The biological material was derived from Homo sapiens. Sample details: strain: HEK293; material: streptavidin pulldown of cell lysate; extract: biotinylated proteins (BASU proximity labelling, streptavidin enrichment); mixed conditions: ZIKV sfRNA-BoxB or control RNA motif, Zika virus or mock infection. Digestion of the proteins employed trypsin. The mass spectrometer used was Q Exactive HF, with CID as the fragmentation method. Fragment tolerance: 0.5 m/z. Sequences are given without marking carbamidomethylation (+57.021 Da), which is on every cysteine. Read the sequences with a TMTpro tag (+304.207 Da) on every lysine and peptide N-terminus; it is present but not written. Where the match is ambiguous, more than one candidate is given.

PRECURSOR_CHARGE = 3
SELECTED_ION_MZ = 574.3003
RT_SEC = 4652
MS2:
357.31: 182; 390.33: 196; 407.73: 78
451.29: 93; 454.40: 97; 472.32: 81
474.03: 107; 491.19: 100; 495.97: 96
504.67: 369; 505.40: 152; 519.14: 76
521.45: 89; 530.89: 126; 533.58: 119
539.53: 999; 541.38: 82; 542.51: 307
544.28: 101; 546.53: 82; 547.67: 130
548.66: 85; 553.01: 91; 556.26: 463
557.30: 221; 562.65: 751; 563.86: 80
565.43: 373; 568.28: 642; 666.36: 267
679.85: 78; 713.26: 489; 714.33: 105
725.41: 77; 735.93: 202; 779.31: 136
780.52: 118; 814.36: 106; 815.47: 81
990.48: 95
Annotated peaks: parent-H2O^3 568.28; y(6) 713.26; b(6)^2 504.67; b(3) 666.36; y(6)^2 357.31; b(4) 779.31; y(7) 814.36; y(6) M+1 714.33; b(7)-H2O^2 544.28; b(6)-H2O^2 495.97; b(6)-H2O 990.48; y(7)^2 407.73; b(10)^2 725.41
Peptide: MTEIQTPENTPR - 0.90
Mods: only the fixed ones | Chemical formula: C66[13C]7H122N18[15N]2O25S | Error: +0.3 ppm | Measured neutral mass: 1719.879 Da